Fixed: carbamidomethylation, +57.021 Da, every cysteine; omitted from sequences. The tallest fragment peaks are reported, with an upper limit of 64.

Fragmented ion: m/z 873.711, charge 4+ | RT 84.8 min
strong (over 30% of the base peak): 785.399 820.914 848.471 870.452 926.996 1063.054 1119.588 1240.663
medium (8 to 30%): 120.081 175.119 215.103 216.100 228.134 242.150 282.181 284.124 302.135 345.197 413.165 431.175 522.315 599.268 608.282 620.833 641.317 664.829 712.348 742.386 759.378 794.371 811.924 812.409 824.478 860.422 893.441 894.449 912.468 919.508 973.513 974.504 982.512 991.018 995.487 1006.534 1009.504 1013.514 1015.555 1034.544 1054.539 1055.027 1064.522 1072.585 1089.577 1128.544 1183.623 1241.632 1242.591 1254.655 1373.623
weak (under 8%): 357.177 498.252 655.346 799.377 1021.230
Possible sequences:
1. VDSEPLASLTLQLGSQLVASNQPHSAPTQPHIR - 99%
Modifications: none
Molecular formula: C151H247N45O50
Matched intensity: 69%
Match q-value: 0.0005
Source protein: Sialic acid binding Ig like lectin 1 (Siglec1, A0ABK0M248)
Residues: 1554-1586
Organism: Rattus norvegicus
Marked peaks: 175.119 y1, 215.103 b2, 216.100 int SQ, 242.150 int LQ, 282.181 int PLA, 284.124 b3-H2O, 302.135 b3, 357.177 int SAPT, 413.165 b4-H2O, 431.175 b4, 522.315 y4, 620.833 y11++, 641.317 b6, 712.348 b7, 785.399 y14++, 799.377 b8, 811.924 y15-H2O++, 812.409 y15-NH3++, 820.914 y15++, 848.471 y7, 870.452 y16++, 894.449 b9-H2O, 912.468 b9, 919.508 y8, 926.996 y17++, 982.512 y18-NH3++, 991.018 y18++, 995.487 b10-H2O, 1006.534 y9, 1013.514 b10, 1021.230 y29+++, 1034.544 y19++, 1054.539 y20-NH3++, 1063.054 y20++, 1119.588 y21++, 1183.623 y22++, 1240.663 y11, 1254.655 b12

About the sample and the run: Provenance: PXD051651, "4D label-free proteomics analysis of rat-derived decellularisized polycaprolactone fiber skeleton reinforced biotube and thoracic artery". Species sampled: Rattus norvegicus. Recorded for this sample: material: decellularized polycaprolactone fiber reinforced biotube. For digestion, trypsin was used. Precursors were fragmented using HCD; instrument: Orbitrap Fusion.